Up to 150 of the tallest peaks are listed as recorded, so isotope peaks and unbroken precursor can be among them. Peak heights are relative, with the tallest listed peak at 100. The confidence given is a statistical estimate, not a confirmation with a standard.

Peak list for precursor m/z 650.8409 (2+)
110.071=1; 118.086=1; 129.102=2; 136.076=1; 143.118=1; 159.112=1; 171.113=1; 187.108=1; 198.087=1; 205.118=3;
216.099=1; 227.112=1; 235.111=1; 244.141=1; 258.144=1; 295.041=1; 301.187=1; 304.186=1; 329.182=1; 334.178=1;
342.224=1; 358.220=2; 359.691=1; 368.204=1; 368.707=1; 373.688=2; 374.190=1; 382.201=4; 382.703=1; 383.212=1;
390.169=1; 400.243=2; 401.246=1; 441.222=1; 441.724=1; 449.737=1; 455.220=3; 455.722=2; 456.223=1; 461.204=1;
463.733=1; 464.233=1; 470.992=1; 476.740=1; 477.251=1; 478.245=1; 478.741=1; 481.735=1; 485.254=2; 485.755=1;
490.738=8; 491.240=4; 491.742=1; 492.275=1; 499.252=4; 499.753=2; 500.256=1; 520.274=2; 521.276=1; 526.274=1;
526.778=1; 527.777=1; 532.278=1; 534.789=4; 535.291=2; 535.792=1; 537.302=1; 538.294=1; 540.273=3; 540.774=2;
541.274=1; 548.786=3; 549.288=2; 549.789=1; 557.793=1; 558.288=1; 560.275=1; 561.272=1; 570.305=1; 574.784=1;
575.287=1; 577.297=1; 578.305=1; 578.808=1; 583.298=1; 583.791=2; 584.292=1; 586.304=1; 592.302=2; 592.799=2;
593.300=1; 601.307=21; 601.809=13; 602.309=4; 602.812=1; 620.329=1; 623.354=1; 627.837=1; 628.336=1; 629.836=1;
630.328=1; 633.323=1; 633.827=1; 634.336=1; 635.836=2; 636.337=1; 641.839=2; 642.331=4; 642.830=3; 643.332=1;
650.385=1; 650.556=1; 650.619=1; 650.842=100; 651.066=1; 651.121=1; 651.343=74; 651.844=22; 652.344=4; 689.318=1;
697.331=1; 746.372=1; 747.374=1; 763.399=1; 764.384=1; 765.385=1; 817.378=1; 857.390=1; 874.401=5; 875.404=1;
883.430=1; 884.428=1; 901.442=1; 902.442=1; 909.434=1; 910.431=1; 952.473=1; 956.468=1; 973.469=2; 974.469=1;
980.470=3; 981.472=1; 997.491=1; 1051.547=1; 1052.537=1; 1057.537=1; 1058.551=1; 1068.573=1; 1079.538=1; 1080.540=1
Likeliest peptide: SRRHPEYAVSV
Est. probability: 99%
Chemical formula: C56H89N19O17 | Calculated mass: 1299.6684 Da | Cleavages seen: 8 of 10 | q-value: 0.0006 | Protein's organism: Bos taurus | Neutral mass: 1299.667 Da | Order not shown by the fragments: S1-R2, P5-E6
Identified fragments: immonium H at 110.071, y1 at 118.086, immonium Y at 136.076, internal AV-CO at 143.118, internal AV at 171.113, y2-H2O at 187.108, y2 at 205.118, b2-NH3 at 227.112, b2 at 244.141, internal AVS at 258.144, y3 at 304.186, internal YAV at 334.178, b6-NH3^2+ at 373.688, b6-NH3^2+ isotope at 374.190, b6^2+ at 382.201, b6^2+ isotope at 382.703, b3-NH3 at 383.212, internal PEY at 390.169, b3 at 400.243, b3 isotope at 401.246, b7-NH3^2+ at 455.220, b7-NH3^2+ isotope at 455.722, b7-NH3^2+ 2nd isotope at 456.223, internal PEYA at 461.204, b7^2+ at 463.733, b7^2+ isotope at 464.233, b8-NH3^2+ at 490.738, b8-NH3^2+ isotope at 491.240, b8-NH3^2+ 2nd isotope at 491.742, b8^2+ at 499.252, b8^2+ isotope at 499.753, b8^2+ 2nd isotope at 500.256, b4-NH3 at 520.274, b4-NH3 isotope at 521.276, b4 at 537.302, y5 at 538.294, b9-NH3^2+ at 540.273, b9-NH3^2+ isotope at 540.774, b9-NH3^2+ 2nd isotope at 541.274, b9^2+ at 548.786, b9^2+ isotope at 549.288, b9^2+ 2nd isotope at 549.789, internal PEYAV at 560.275, b10-H2O^2+ at 583.298, b10-NH3^2+ at 583.791, b10-NH3^2+ isotope at 584.292, b10^2+ at 592.302, b10^2+ isotope at 592.799, b10^2+ 2nd isotope at 593.300, precursor-H2O^2+ at 641.839, precursor-NH3^2+ at 642.331, precursor-NH3^2+ isotope at 642.830, precursor-NH3^2+ 2nd isotope at 643.332, precursor^2+ at 650.842, precursor^2+ isotope at 651.343, precursor^2+ 2nd isotope at 651.844, precursor^2+ 3rd isotope at 652.344, b6-NH3 at 746.372, b6-NH3 isotope at 747.374, b6 at 763.399, y7 at 764.384, y7 isotope at 765.385, y8-H2O at 883.430, y8-H2O isotope at 884.428, y8 at 901.442, y8 isotope at 902.442, b7-NH3 at 909.434, b7-NH3 isotope at 910.431, b8-NH3 at 980.470, b8-NH3 isotope at 981.472, b8 at 997.491, y9 at 1057.537, b9-NH3 at 1079.538, b9-NH3 isotope at 1080.540

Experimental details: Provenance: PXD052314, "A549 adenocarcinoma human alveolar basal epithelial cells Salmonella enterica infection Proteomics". Species listed for the study: Escherichia coli and Homo sapiens. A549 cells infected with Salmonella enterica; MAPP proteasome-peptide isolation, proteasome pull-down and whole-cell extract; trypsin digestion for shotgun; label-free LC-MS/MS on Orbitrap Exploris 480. Sample conditions: strain: A549; material: cells. Protease: none. Instrument: Orbitrap Exploris 480 (fragmentation by HCD).